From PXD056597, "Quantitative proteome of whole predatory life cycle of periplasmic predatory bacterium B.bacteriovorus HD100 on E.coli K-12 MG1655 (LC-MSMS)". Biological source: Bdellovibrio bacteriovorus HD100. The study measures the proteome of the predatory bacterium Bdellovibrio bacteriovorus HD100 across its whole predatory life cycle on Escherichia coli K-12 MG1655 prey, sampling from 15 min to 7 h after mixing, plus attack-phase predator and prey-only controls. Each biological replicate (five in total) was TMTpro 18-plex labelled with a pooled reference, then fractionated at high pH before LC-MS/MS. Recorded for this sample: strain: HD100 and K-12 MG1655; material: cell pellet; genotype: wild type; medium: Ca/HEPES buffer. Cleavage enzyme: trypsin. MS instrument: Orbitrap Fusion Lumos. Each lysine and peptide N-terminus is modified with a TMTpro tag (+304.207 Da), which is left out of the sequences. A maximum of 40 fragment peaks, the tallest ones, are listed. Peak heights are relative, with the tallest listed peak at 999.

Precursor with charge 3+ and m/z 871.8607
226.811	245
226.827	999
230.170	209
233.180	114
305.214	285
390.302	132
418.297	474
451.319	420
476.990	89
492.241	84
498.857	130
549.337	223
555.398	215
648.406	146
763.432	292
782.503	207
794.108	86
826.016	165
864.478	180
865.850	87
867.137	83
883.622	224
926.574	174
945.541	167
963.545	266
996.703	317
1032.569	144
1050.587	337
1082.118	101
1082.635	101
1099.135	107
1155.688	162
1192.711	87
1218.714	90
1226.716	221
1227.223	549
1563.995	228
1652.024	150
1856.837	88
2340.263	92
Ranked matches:
1. IMVDTVSPLEDILKK (0.50)
2. IMVDTVSPLEDLLKK (0.50)
Mass alone cannot separate the I and L versions.
Neutral mass: 2612.560 Da
Fragment annotation, taking the likeliest candidate:
- 451.319: y_1+
- 883.622: y_2+
- 996.703: y_3+
- 498.857: y_3++
- 555.398: y_4++
- 1563.995: y_8+
- 782.503: y_8++
- 826.016: y_9++
- 418.297: b_1+
- 549.337: b_2+
- 648.406: b_3+
- 763.432: b_4+
- 864.478: b_5+
- 963.545: b_6+
- 1050.587: b_7+
- 945.541: b_6-H2O+
- 1032.569: b_7-H2O+
- 390.302: a_1+
- 865.850: parent-H2O+++
- 305.214: whole tag